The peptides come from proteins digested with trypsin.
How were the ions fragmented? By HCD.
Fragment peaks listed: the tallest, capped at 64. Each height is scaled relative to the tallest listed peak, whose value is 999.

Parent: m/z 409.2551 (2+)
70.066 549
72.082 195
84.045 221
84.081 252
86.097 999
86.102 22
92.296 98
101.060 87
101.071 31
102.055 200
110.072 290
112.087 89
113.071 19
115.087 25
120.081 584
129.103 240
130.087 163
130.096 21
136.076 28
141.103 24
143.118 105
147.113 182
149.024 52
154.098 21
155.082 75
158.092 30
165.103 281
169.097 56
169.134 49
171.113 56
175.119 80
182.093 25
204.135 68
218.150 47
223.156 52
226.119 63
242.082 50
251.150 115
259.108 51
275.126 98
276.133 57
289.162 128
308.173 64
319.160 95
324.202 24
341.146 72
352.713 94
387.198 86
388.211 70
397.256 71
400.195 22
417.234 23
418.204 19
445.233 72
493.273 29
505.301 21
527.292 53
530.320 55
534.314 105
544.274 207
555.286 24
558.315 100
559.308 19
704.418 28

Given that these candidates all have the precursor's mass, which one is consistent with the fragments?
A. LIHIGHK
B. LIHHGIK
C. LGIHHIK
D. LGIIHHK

(C)
How many b and y ions match? 3 for A, 5 for B, 8 for C and 6 for D.

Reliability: high, 99%
Labelled peaks:
ion	m/z
imm. K-NH3	84.081
imm. L/I	86.097
imm. H	110.072
y1-H2O+	129.103
y1-NH3+	130.087
a2+	143.118
y1+	147.113
b2+	171.113
internal-GIH	308.173
y5++	324.202
y6++	352.713
internal-IHH	388.211
y3+	397.256
internal-GIHH	445.233
a5+	530.320
y4+	534.314
b5+	558.315
y6+	704.418